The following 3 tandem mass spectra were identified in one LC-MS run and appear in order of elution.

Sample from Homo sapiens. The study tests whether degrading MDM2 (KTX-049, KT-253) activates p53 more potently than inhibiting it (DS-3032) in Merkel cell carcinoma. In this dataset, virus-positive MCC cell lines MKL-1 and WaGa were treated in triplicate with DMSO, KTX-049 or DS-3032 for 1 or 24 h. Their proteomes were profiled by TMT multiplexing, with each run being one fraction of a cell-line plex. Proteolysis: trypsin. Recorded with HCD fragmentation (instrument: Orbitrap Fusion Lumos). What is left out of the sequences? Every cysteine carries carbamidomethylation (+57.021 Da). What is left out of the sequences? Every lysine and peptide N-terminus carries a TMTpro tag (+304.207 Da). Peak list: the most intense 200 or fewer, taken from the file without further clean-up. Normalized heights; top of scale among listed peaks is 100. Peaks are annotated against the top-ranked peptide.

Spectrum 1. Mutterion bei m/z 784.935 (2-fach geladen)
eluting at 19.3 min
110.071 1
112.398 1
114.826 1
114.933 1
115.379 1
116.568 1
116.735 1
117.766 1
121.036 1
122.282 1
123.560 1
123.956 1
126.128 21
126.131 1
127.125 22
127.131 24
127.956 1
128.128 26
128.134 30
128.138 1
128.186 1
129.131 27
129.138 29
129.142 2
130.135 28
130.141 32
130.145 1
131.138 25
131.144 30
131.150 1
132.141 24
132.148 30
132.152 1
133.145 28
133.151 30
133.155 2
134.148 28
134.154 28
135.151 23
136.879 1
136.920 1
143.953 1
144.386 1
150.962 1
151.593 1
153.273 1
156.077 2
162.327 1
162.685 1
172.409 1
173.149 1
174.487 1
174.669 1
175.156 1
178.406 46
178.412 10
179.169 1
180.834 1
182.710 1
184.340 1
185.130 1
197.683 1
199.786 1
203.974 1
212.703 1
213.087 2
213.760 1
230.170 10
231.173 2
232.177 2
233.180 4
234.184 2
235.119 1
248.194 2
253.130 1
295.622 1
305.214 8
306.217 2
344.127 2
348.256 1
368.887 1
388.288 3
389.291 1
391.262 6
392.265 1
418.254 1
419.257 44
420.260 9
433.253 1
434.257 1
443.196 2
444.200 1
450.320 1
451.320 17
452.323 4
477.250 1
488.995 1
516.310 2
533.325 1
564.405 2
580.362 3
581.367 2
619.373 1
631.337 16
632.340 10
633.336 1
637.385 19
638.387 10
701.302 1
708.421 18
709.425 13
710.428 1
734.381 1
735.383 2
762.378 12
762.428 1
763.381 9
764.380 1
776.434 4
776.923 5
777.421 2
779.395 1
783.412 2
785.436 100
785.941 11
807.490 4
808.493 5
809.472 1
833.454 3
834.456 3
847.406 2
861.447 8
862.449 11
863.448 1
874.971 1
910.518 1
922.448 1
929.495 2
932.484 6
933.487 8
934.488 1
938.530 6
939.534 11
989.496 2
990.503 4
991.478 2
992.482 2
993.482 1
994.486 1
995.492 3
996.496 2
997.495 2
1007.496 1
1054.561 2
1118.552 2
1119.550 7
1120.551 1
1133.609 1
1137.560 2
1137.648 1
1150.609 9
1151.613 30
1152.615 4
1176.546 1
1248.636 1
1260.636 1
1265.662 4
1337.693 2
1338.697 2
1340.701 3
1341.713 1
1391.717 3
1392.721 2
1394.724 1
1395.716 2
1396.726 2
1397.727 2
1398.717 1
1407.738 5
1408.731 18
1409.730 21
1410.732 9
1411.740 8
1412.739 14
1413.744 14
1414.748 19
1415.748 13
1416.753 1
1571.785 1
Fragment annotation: 451.32 y1 +K, 580.36 y2 +E, 637.39 y3 +G, 708.42 y4 +A, 807.49 y5 +V, 938.53 y6 +M, 1150.61 y8 +PD, 419.26 b1 +N, 516.31 b2 +P, 631.34 b3 +D, 762.38 b4 +M, 861.45 b5 +V, 932.48 b6 +A, 989.50 b7 +G, 1118.55 b8 +E, 619.37 y3-18, 391.26 a1, 734.38 a4, 833.45 a5, 344.13 PDM internal, 443.20 PDMV internal, 305.21 tag ion, 126.13 reporter, 126.13 reporter, 127.13 reporter, 127.13 reporter, 128.13 reporter, 128.13 reporter, 128.14 reporter, 129.13 reporter, 129.14 reporter, 129.14 reporter, 130.14 reporter, 130.14 reporter, 130.15 reporter, 131.14 reporter, 131.14 reporter, 131.15 reporter, 132.14 reporter, 132.15 reporter, 132.15 reporter, 133.15 reporter, 133.15 reporter, 133.16 reporter, 134.15 reporter, 134.15 reporter, 135.15 reporter, 306.22 tag ion 13C, 392.27 a1 13C, 420.26 b1 13C, 444.20 PDMV internal 13C, 452.32 y1 13C, 581.37 y2 13C, 632.34 b3 13C, 638.39 y3 13C, 709.43 y4 13C, 710.43 y4 13C2, 763.38 b4 13C, 764.38 b4 13C2, 834.46 a5 13C
Peptide: NPDMVAGEK (99%)
Modifications: only the fixed ones | Bonds covered: 8 of 8

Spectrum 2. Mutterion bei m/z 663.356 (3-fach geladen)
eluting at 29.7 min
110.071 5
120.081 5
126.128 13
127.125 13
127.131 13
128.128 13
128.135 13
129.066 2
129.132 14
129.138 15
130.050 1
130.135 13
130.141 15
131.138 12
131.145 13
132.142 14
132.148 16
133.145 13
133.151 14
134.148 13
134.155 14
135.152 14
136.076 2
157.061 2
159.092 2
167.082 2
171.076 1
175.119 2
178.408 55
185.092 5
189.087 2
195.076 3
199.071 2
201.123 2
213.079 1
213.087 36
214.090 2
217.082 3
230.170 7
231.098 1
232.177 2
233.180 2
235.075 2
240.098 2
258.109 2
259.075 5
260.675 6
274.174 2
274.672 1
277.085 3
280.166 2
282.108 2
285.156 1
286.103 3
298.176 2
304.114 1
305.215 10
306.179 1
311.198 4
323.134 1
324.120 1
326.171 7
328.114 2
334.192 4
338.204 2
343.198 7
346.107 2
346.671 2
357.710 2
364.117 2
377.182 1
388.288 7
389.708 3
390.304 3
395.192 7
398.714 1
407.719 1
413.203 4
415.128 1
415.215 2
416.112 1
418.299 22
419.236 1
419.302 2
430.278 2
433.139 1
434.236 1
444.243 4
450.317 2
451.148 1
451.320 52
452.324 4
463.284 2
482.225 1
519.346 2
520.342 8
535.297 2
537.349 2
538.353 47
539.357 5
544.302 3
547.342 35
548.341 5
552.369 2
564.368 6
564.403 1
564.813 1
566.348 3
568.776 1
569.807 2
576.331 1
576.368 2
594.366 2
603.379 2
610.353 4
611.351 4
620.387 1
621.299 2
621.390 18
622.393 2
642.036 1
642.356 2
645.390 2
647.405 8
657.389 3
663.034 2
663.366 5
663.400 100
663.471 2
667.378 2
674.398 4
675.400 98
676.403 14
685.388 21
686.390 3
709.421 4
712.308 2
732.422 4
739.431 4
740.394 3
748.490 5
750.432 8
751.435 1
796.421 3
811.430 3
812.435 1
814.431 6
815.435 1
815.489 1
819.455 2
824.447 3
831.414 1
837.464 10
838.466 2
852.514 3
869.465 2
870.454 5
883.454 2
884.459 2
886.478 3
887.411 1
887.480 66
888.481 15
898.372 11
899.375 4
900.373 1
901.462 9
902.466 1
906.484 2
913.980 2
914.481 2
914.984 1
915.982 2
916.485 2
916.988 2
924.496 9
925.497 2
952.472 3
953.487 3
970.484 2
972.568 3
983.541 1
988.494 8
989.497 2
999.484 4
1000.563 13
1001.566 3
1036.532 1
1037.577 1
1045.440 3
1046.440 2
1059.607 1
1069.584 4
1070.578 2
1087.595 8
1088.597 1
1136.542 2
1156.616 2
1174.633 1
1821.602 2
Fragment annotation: 451.32 y1 +K, 538.35 y2 +S, 685.39 y3 +M(+15.99), 343.20 y3^2, 814.43 y4 +E, 407.72 y4^2, 901.46 y5 +S, 988.49 y6 +S, 418.30 b1 +L, 547.34 b2 +E, 675.40 b3 +Q, 887.48 b5 +PD, 1000.56 b6 +L, 1087.60 b7 +S, 1174.63 b8 +S, 520.34 y2-18, 260.68 y2-18^2, 621.39 y3-64, 667.38 y3-18, 311.20 y3-64^2, 334.19 y3-18^2, 750.43 y4-64, 796.42 y4-18, 398.71 y4-18^2, 837.46 y5-64, 883.45 y5-18, 924.50 y6-64, 970.48 y6-18, 1037.58 y7-64, 657.39 b3-18, 869.47 b5-18, 870.45 b5-17, 983.54 b6-17, 1069.58 b7-18, 1156.62 b8-18, 390.30 a1, 519.35 a2, 647.41 a3, 972.57 a6, 1059.61 a7, 185.09 PD-28 internal, 189.09 SE-28 internal, 199.07 SE-18 internal, 201.12 LS internal, 213.09 PD internal, 217.08 SE internal, 235.08 M(+15.99)S internal, 240.10 EQ-18 internal, 258.11 EQ internal, 259.08 EM(+15.99)-18 internal, 277.09 EM(+15.99) internal, 286.10 SSE-18 internal, 304.11 SSE internal, 326.17 PDL internal, 346.11 SEM(+15.99)-18 internal, 364.12 SEM(+15.99) internal, 413.20 PDLS internal, 451.15 SSEM(+15.99) internal, 305.22 tag ion, 126.13 reporter, 127.13 reporter, 127.13 reporter, 128.13 reporter, 128.14 reporter, 129.13 reporter, 129.14 reporter, 130.14 reporter, 130.14 reporter, 131.14 reporter, 131.15 reporter, 132.14 reporter, 132.15 reporter, 133.15 reporter, 133.15 reporter, 134.15 reporter, 134.16 reporter, 135.15 reporter, 214.09 PD internal 13C, 419.30 b1 13C, 452.32 y1 13C, 539.36 y2 13C, 548.34 b2 13C, 622.39 y3-64 13C, 676.40 b3 13C, 686.39 y3 13C, 751.44 y4-64 13C, 815.44 y4 13C, 838.47 y5-64 13C, 884.46 y5-18 13C, 888.48 b5 13C, 902.47 y5 13C, 925.50 y6-64 13C, 989.50 y6 13C, 1001.57 b6 13C, 1070.58 b7-18 13C, 1088.60 b7 13C
Peptide: LEQPDLSSEM(+15.99)SK (99%)
Modifications: oxidation on M10 | Bonds covered: 10 of 11

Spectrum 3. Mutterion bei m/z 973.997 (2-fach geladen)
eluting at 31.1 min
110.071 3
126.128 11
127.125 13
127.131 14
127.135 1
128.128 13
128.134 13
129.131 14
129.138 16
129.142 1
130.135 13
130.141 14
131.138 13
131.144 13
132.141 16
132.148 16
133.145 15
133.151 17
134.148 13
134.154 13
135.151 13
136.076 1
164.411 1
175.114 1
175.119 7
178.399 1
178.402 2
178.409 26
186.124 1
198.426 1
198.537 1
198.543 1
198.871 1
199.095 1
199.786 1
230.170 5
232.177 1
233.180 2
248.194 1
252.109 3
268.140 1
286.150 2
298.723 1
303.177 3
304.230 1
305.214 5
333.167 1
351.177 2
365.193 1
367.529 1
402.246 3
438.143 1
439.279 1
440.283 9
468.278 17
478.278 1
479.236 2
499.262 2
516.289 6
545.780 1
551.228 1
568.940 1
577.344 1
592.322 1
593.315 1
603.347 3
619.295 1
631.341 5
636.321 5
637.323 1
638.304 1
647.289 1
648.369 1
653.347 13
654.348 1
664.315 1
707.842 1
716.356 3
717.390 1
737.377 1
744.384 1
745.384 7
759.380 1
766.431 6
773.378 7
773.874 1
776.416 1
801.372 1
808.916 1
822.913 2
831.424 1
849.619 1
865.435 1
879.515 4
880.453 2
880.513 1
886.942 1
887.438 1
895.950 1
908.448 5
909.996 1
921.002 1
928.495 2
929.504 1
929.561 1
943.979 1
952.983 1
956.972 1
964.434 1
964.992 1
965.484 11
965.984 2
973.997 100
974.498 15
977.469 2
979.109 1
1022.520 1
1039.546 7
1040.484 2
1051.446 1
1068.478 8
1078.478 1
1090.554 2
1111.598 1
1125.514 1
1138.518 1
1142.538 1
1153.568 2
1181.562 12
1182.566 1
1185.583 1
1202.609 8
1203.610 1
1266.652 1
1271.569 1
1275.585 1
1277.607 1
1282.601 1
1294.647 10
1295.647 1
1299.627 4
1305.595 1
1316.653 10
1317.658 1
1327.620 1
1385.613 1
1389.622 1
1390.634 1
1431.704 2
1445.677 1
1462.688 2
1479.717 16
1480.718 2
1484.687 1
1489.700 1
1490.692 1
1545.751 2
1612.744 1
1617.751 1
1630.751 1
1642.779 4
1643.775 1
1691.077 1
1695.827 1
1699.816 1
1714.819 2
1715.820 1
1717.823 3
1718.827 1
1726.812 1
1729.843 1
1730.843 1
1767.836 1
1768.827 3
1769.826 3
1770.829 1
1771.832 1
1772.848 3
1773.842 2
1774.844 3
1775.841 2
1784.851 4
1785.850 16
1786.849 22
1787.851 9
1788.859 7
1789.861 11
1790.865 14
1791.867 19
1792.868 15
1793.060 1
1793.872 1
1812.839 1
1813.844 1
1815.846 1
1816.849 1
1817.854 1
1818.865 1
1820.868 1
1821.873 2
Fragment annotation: 175.12 y1 +R, 303.18 y2 +Q, 402.25 y3 +V, 516.29 y4 +N, 653.35 y5 +H, 766.43 y6 +I, 879.52 y7 +L, 1039.55 y8 +C, 1202.61 y9 +Y, 1316.65 y10 +N, 1479.72 y11 +Y, 468.28 b1 +Y, 631.34 b2 +Y, 745.38 b3 +N, 908.45 b4 +Y, 1068.48 b5 +C, 1181.56 b6 +L, 1294.65 b7 +I, 1431.70 b8 +H, 716.36 b8^2, 1545.75 b9 +N, 773.38 b9^2, 822.91 b10^2 +V, 886.94 b11^2 +Q, 286.15 y2-17, 499.26 y4-17, 636.32 y5-17, 1022.52 y8-17, 1185.58 y9-17, 1299.63 y10-17, 1462.69 y11-17, 1051.45 b5-17, 707.84 b8-17^2, 440.28 a1, 603.35 a2, 717.39 a3, 880.45 a4, 1040.48 a5, 1153.57 a6, 1266.65 a7, 964.99 parent-18^2, 965.48 parent-17^2, 974.00 parent^2, 252.11 HN internal, 351.18 HNV internal, 365.19 IHN internal, 438.14 NYC internal, 478.28 LIHN internal, 479.24 HNVQ internal, 551.23 NYCL internal, 110.07 H immonium, 136.08 Y immonium, 305.21 tag ion, 126.13 reporter, 127.13 reporter, 127.13 reporter, 127.14 reporter, 128.13 reporter, 128.13 reporter, 129.13 reporter, 129.14 reporter, 129.14 reporter, 130.14 reporter, 130.14 reporter, 131.14 reporter, 131.14 reporter, 132.14 reporter, 132.15 reporter, 133.15 reporter, 133.15 reporter, 134.15 reporter, 134.15 reporter, 135.15 reporter, 637.32 y5-17 13C, 654.35 y5 13C, 773.87 b9^2 13C, 880.51 y7 13C, 887.44 b11^2 13C, 965.98 parent-17^2 13C, 974.50 parent^2 13C, 1182.57 b6 13C, 1203.61 y9 13C, 1295.65 b7 13C, 1317.66 y10 13C, 1480.72 y11 13C
Peptide: YYNYCLIHNVQR (99%)
Modifications: only the fixed ones | Bonds covered: 11 of 11